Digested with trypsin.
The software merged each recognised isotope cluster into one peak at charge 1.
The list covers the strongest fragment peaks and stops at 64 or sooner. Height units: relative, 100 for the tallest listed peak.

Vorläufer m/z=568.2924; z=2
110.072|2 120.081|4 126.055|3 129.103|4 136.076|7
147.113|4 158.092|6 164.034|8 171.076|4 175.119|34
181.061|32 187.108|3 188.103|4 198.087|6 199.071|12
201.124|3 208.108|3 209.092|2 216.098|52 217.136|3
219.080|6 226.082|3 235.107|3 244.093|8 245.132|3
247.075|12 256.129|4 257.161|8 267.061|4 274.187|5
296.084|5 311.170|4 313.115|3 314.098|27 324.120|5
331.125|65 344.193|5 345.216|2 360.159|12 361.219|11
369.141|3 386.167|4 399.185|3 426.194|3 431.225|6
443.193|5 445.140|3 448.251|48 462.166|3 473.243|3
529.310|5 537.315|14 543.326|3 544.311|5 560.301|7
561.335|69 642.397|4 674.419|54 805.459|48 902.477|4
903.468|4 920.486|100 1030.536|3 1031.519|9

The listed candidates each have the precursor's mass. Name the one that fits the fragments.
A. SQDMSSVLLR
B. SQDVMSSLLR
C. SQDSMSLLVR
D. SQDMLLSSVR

It is D, SQDMLLSSVR.

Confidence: 0.99
Labelled peaks: y8 920.486; y5 561.335; b3 331.125; y6 674.419; b2 216.098; y7 805.459; y4 448.251; y1 175.119; b3-NH3 314.098; int. DM 247.075; b2-NH3 199.071; int. DML 360.159; y3 361.219; y9-NH3 1031.519; int. QD 244.093; y2-NH3 257.161; y4-NH3 431.225; int. DM-CO 219.080; y1-NH3 158.092; b2-H2O 198.087; y5-NH3 544.311; y2 274.187; y3-NH3 344.193; a2 188.103; y8-NH3 903.468; y8-H2O 902.477; int. LS 201.124; int. SV 187.108; b3-H2O 313.115; y9-H2O 1030.536; int. ML 245.132; int. ML-CO 217.136; b4 462.166; y5-H2O 543.326; int. DMLL 473.243; b4-NH3 445.140